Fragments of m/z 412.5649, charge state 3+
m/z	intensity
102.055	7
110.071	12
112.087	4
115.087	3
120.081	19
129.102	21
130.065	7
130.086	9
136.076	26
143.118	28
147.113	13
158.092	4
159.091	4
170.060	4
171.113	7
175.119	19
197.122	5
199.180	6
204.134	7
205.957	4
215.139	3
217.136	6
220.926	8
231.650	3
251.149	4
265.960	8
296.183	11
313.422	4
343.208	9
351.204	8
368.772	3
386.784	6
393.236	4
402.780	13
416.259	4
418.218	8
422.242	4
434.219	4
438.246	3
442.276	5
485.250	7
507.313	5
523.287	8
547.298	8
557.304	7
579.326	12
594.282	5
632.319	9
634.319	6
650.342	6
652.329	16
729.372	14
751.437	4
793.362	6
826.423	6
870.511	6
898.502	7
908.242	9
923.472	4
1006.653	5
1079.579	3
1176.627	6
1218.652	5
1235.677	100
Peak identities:
175.119	y1
485.250	y3
632.319	y4
729.372	y5
826.423	y6
923.472	y7
1079.579	y8
507.313	b4
751.437	b6
898.502	b7
158.092	y1-NH3
296.183	b2-NH3
393.236	b3-NH3
197.122	b3-NH3²⁺
870.511	a7
1235.677	parent
112.087	immonium R-NH3
120.081	immonium F
136.076	immonium Y
Best candidate: RRPPPFFYR
Reliability: 0.99
Mods: none | Error: +0.4 ppm | Share of listed intensity explained: 43% | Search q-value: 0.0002 | Protein match: Y-box-binding protein 2 (Ybx2, Q9Z2C8) | Residues: 225-233 | Organism: Mus musculus | Order not shown by the fragments: none

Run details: Taxonomy: Mus musculus. Sample details: material: testis; genotype: wild type; treatment: anti-DNALI1 immunoprecipitation; extract: anti-DNALI1 immunoprecipitate; method: Orbitrap Fusion HCD DDA. The peptides result from digestion with trypsin. The peak lists were processed by MaxQuant, which moves fragments of known charge to their 1+ m/z.